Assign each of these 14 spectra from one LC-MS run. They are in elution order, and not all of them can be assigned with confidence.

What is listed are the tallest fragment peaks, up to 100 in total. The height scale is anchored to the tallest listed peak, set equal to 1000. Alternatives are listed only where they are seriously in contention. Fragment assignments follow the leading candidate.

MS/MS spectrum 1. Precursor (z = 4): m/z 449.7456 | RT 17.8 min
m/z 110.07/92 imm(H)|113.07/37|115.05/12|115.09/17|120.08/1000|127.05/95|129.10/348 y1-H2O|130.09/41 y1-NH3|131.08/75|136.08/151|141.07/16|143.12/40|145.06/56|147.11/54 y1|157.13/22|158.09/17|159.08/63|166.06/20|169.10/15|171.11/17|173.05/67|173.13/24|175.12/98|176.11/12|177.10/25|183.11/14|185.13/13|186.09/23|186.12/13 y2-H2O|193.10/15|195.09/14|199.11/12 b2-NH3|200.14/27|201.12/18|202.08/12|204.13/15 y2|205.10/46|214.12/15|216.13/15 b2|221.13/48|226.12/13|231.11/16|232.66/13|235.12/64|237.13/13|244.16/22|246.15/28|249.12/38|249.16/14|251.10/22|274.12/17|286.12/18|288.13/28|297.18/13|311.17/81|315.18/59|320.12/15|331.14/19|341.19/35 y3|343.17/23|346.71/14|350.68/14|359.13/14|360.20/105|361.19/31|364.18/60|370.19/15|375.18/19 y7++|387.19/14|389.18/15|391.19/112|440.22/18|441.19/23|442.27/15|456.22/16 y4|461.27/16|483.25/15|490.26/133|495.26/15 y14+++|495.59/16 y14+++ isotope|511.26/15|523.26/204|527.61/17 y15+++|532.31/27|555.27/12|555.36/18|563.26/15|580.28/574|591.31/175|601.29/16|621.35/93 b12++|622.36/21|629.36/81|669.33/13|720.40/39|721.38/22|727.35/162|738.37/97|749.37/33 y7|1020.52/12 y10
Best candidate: SKPHVNIGTIGHVDHGK, probability 75%; else TKPHVNVGTIGHVDHGK, probability 10%; else another sequence or form, probability 15%
Observed mass: 1794.953 Da

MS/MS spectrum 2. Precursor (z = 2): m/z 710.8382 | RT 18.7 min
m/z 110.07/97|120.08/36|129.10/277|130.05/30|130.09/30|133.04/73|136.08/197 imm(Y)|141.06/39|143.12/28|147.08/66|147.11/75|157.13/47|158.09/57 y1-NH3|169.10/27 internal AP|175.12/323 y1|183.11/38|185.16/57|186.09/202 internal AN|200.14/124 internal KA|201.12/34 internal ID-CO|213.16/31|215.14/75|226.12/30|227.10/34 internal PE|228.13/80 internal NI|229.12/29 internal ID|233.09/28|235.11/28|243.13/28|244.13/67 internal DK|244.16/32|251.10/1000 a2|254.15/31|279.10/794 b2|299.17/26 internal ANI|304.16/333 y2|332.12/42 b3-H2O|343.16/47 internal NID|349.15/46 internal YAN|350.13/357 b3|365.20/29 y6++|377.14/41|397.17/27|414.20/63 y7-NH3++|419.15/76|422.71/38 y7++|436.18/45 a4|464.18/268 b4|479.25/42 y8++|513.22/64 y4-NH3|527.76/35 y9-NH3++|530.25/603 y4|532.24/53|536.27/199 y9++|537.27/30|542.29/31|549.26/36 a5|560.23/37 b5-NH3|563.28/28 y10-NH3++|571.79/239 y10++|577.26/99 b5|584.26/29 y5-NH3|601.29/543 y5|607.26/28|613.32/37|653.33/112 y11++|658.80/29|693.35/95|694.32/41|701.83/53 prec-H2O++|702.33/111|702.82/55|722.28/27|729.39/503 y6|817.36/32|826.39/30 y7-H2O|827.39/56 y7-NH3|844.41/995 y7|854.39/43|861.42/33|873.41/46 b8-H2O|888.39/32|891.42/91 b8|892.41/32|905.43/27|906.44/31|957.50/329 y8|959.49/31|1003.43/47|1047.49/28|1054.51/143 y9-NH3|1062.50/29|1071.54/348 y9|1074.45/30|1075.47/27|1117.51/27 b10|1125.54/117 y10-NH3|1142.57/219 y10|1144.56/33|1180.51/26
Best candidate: DYANIDKAPEER, probability 99%
Calculated monoisotopic mass: 1419.6630 Da
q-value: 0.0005
Observed mass: 1419.662 Da

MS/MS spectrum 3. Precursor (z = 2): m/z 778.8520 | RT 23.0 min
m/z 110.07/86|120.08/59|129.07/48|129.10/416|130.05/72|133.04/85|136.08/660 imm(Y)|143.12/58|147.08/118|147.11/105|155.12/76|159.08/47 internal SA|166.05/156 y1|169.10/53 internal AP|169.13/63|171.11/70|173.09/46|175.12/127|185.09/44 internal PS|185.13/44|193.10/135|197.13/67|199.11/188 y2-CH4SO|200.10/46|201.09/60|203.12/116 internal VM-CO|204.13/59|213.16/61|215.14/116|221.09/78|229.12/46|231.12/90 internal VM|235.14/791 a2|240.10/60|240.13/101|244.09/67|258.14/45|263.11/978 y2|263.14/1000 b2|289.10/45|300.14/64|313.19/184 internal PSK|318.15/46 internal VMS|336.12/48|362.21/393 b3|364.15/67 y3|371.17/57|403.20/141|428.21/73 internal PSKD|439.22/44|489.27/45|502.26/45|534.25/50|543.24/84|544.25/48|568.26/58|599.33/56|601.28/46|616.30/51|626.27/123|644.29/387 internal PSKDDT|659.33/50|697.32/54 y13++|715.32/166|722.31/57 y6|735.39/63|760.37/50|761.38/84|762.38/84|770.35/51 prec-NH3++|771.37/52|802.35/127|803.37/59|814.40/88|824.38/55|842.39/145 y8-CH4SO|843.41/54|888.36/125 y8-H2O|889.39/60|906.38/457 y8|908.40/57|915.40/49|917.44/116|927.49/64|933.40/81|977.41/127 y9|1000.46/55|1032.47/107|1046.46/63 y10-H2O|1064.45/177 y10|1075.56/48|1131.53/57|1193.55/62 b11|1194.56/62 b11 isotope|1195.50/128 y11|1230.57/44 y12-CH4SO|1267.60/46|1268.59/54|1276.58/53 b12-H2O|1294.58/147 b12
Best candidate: YVVMSAPSKDDTPM[Oxidation], probability 99%
Calculated monoisotopic mass: 1555.6898 Da
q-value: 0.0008
Observed mass: 1555.689 Da

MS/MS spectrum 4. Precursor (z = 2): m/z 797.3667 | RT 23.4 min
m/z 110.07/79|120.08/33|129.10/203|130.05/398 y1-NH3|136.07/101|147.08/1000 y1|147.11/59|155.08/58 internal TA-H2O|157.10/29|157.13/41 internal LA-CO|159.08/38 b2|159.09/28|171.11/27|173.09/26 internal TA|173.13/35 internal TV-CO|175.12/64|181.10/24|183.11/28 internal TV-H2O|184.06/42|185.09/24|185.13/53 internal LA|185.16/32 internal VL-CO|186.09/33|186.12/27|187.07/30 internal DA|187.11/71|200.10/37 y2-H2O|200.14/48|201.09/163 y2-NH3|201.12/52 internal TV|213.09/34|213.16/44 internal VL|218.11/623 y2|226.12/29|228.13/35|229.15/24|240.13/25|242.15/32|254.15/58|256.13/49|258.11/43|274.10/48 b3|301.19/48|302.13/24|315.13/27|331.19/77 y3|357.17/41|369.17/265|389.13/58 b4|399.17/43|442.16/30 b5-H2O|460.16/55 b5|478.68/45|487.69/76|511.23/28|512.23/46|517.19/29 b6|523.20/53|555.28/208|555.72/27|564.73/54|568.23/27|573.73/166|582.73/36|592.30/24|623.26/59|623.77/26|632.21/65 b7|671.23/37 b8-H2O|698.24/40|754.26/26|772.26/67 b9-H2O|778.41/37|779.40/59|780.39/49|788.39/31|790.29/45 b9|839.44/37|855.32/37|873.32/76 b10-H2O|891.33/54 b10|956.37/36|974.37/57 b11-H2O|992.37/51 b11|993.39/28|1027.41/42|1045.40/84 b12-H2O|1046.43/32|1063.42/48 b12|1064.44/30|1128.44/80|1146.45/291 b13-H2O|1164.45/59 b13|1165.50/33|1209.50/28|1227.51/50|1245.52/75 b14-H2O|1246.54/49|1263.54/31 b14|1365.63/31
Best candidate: TGDDAGDGTTTATVLAQ, probability 99%
Calculated monoisotopic mass: 1592.7166 Da
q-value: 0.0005
Observed mass: 1592.719 Da

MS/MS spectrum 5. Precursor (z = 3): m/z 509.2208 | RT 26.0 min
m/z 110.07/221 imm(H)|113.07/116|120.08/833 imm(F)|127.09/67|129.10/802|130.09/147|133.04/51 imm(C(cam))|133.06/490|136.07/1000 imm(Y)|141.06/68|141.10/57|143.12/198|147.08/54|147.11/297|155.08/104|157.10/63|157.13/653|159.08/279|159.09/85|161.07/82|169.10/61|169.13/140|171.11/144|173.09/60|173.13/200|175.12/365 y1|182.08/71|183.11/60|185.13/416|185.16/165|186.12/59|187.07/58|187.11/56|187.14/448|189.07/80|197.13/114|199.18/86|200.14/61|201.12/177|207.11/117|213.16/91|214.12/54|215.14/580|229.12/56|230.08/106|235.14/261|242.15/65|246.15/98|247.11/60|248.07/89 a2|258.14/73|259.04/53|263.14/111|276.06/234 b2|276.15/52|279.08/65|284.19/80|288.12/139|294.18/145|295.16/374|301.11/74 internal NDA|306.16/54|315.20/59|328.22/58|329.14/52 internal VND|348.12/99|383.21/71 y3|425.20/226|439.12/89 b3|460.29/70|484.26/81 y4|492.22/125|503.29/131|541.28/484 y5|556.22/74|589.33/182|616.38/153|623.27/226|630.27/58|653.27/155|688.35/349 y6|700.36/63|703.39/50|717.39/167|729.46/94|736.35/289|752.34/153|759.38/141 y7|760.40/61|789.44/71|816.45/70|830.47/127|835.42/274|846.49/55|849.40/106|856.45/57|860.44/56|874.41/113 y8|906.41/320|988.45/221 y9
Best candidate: DC[Carbamidomethyl]YVNDAFGTAHR, probability 99%
Calculated monoisotopic mass: 1524.6416 Da
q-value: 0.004
Observed mass: 1524.641 Da

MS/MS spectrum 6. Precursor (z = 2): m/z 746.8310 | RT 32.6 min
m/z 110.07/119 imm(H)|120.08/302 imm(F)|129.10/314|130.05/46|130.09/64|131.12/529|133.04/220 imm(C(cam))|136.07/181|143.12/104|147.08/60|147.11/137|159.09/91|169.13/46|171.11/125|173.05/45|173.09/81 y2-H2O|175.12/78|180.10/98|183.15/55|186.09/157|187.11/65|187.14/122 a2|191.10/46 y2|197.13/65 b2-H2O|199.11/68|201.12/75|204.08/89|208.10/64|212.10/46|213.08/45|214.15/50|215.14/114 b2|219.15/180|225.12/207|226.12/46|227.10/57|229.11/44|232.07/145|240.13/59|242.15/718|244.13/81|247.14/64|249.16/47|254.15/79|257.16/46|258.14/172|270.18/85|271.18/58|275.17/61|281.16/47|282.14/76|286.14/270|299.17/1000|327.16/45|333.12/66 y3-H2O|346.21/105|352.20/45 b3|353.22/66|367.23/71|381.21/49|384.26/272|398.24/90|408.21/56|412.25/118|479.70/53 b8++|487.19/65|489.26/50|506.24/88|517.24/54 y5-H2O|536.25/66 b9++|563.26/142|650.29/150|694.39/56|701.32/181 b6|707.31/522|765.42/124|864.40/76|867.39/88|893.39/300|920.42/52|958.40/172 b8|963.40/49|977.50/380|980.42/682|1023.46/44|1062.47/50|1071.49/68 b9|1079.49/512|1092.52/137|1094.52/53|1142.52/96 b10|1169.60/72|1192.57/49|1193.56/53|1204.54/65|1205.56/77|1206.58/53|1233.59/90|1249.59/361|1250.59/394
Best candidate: TIHSFDPC[Carbamidomethyl]LAC[Carbamidomethyl]AT, probability 85%; else another sequence or form, probability 15%
Calculated monoisotopic mass: 1491.6486 Da
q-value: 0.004
Observed mass: 1491.647 Da

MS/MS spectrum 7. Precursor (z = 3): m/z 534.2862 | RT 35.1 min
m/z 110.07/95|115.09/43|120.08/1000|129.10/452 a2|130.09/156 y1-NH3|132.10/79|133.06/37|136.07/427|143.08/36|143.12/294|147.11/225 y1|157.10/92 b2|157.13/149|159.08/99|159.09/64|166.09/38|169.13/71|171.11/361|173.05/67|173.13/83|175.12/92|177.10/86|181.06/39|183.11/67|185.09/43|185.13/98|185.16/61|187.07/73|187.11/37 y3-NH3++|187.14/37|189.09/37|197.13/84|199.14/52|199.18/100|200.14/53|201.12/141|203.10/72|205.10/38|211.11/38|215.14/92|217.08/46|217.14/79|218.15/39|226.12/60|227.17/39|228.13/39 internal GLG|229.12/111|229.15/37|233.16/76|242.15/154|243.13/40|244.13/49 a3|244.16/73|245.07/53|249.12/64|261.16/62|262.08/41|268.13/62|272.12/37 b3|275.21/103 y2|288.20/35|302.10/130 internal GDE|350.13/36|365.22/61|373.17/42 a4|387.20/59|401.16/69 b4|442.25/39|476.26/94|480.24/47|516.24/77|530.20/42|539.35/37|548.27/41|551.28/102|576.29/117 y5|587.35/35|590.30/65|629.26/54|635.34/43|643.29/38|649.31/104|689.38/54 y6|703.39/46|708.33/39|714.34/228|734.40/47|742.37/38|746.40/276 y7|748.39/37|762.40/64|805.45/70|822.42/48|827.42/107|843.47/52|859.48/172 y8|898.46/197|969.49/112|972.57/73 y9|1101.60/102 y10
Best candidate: VGDEVEILGLGEDKK, probability 99%
Calculated monoisotopic mass: 1599.8356 Da
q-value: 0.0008
Observed mass: 1599.837 Da

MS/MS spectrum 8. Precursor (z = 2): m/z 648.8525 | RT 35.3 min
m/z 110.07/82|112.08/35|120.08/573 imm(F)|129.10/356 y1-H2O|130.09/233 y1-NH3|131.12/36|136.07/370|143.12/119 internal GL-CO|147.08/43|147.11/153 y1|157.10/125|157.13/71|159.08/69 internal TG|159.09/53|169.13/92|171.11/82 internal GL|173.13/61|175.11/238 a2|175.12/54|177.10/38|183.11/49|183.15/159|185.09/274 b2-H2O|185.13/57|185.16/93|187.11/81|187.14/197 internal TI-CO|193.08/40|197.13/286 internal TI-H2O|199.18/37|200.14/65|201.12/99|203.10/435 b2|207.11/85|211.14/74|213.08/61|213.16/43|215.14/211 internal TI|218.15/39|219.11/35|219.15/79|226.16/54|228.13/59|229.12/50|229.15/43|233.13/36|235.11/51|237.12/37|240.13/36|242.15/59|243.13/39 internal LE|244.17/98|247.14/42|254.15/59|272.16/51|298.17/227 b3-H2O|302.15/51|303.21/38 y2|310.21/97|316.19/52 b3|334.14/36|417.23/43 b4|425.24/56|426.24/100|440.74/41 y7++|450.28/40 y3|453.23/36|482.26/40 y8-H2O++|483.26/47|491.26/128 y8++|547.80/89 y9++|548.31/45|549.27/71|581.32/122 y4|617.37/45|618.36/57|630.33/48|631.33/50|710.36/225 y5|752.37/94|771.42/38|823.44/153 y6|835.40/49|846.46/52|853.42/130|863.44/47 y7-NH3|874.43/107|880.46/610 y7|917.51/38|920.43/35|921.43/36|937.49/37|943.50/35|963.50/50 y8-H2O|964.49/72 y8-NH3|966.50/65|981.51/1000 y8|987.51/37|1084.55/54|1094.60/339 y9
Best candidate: TTITGLEMFRK, probability 99%
Calculated monoisotopic mass: 1295.6908 Da
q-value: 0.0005
Observed mass: 1295.690 Da

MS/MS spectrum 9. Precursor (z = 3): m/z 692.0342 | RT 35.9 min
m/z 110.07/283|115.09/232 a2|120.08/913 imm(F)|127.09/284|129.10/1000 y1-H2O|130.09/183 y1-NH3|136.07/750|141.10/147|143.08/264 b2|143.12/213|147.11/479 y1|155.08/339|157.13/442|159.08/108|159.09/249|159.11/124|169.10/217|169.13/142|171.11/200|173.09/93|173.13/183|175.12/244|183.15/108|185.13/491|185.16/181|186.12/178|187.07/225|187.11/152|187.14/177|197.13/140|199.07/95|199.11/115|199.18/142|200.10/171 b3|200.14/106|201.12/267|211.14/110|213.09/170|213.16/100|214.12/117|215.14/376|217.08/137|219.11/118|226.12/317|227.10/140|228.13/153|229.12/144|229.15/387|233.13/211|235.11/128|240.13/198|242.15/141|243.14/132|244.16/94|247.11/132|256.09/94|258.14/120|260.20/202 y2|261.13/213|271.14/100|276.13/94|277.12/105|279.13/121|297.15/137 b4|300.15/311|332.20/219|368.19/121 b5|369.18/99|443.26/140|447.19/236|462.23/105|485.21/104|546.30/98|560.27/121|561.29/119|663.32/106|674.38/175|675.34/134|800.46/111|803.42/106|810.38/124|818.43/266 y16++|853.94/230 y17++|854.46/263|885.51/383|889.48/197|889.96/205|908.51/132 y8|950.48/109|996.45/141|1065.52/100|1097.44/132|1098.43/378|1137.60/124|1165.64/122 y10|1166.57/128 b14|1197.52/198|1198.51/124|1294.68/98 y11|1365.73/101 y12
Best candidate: AAGPAAGAAAAEEKTSFDVVLK, probability 99%
Calculated monoisotopic mass: 2073.0742 Da
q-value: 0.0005
Observed mass: 2073.081 Da

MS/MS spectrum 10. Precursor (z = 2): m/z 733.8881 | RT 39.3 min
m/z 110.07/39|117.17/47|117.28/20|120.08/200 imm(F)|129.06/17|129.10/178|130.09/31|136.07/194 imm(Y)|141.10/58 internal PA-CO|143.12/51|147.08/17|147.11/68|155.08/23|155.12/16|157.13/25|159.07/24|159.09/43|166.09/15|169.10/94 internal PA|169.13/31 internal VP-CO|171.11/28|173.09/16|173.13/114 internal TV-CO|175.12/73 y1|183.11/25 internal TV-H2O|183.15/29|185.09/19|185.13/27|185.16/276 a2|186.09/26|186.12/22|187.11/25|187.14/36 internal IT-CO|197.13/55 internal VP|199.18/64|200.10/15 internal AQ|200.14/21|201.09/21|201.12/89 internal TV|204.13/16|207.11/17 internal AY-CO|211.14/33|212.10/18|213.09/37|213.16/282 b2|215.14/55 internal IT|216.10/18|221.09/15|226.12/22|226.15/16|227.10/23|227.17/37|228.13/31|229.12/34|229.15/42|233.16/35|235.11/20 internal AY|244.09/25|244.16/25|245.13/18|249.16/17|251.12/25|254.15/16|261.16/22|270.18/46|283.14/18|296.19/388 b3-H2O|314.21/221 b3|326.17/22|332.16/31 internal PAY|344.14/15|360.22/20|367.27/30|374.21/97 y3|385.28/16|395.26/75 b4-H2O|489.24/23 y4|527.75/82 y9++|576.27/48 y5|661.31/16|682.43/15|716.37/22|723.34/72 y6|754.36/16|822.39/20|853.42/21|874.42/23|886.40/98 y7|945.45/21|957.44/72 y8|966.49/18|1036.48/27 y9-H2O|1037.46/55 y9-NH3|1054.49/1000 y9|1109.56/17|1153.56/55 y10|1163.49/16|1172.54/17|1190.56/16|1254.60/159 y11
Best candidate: VITVPAYFSDAQR, probability 99%
Calculated monoisotopic mass: 1465.7565 Da
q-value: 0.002
Observed mass: 1465.762 Da

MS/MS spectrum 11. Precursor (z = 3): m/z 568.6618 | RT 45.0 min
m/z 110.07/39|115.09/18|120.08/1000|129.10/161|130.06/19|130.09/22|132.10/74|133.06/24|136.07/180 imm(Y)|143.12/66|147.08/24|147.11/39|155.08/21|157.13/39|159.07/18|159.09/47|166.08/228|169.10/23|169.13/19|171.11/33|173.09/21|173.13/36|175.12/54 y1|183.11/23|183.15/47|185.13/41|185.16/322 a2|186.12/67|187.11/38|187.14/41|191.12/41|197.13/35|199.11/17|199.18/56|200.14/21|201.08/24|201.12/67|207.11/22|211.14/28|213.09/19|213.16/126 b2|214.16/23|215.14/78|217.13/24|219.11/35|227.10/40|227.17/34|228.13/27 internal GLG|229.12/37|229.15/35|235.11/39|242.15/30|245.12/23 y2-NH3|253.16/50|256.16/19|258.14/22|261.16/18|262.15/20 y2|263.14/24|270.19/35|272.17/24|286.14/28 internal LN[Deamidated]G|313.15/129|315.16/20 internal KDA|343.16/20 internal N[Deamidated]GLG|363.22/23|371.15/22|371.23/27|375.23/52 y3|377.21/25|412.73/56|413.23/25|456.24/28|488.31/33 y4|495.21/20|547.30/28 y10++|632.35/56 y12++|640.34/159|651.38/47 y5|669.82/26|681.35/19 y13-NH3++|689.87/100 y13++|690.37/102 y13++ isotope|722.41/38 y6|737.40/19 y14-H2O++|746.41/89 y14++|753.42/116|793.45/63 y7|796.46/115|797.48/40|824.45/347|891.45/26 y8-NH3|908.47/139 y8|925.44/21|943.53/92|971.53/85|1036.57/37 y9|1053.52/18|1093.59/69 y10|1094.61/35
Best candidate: VILN[Deamidated]GLGKDAAYIISR, probability 90%
Calculated monoisotopic mass: 1702.9618 Da
Observed mass: 1702.964 Da

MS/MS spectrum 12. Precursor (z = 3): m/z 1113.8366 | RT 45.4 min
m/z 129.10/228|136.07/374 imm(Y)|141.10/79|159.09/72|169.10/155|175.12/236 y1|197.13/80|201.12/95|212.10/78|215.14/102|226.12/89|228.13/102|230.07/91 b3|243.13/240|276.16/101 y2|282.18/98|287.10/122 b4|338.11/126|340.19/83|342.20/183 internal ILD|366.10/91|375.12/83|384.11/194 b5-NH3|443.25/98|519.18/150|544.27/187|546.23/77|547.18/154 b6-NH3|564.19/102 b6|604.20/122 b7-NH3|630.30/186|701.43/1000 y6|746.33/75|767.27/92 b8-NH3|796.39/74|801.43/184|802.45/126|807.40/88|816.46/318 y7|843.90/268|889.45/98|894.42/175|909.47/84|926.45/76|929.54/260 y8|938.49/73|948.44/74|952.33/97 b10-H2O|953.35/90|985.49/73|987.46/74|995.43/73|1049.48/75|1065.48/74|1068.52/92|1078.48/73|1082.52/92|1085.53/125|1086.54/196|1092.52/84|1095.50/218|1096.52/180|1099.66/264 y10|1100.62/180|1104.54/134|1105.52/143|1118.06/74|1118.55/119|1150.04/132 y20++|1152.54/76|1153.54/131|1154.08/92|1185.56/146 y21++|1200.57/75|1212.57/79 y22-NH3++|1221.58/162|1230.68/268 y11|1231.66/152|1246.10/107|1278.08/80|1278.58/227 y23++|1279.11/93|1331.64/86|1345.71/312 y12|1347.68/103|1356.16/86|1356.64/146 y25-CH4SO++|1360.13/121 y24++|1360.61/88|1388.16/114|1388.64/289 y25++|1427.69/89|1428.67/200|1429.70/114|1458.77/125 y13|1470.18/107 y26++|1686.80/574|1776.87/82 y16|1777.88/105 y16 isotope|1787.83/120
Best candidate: GGDGNYGYN[Deamidated]AATEEYGNM[Oxidation]IDMGILDPTKVTR, probability 50%; else GGDGNYGYNAATEEYGN[Deamidated]M[Oxidation]IDMGILDPTKVTR, probability 35%; else GGDGNYGYNAATEEYGNM[Oxidation]IDMGILDPTKVTR at M+1, probability 5%
Observed mass: 3338.488 Da

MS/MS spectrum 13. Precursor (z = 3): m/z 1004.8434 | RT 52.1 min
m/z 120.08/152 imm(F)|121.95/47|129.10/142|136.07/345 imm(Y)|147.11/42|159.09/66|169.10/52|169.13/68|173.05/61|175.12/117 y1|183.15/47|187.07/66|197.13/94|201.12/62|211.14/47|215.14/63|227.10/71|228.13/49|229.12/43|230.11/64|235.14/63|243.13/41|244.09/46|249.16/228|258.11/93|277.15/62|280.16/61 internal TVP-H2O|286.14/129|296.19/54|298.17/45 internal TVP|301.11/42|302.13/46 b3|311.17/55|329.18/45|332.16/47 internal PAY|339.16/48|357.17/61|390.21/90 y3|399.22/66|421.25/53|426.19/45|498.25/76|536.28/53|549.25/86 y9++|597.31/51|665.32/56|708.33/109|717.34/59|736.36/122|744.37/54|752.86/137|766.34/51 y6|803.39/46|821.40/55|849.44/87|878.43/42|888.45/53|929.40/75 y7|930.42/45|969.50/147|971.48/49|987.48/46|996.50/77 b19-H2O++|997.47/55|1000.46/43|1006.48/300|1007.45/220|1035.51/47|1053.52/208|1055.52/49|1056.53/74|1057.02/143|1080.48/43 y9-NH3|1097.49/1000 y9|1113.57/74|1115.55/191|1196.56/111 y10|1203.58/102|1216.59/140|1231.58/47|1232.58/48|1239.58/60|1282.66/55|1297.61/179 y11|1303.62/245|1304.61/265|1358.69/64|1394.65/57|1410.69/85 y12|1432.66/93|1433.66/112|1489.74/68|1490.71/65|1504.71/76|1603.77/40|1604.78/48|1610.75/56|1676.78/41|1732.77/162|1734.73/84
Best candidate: ETAENYLGHTAKNAVITVPAYFNDSQR at M+3, probability 70%; else ETAENYLGHTAKN[Deamidated]AVITVPAYFNDSQR at M+2, probability 10%; else ETAEN[Deamidated]YLGHTAKNAVITVPAYFNDSQR at M+2, probability 10%
Observed mass: 3011.508 Da (M+3 peak)

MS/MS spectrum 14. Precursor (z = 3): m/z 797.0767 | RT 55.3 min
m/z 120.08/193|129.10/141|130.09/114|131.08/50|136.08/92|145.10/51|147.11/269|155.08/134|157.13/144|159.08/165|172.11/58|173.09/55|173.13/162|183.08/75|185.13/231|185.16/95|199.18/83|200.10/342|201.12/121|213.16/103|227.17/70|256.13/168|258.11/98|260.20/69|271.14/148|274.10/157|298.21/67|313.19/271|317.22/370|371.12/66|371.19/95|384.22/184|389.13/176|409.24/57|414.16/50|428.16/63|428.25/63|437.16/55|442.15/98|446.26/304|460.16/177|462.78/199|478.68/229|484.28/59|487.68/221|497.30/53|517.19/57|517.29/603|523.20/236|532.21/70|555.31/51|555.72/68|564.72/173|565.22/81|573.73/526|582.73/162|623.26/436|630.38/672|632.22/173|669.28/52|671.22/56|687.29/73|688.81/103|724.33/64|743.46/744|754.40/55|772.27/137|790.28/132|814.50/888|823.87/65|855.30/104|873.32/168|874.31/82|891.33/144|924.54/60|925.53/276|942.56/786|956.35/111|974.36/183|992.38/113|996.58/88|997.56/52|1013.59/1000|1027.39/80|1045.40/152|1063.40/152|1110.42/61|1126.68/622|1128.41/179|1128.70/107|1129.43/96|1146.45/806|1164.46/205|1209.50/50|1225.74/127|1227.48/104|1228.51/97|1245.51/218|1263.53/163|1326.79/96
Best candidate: not identified
Observed mass: 2388.208 Da

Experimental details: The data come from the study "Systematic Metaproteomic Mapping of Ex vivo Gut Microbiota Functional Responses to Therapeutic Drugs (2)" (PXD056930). The study tests how 312 therapeutic compounds affect the metaproteomes of six ex vivo cultured human gut microbiota, looking at functional redundancy and antimicrobial resistance proteins. This deposit holds two label-free runs from the drug-screen plates. Ex vivo fecal microbiota cultured with drugs; proteins trypsin-digested; label-free nanoLC-MS/MS on C18 tip column, 1 h gradient, Orbitrap Exploris 480, DDA top-15 HCD. Recorded for this sample: organism: human gut metagenome; material: feces (ex vivo cultured gut microbiota). The enzyme used for digestion was trypsin. Acquisition: HCD on Orbitrap Exploris 480.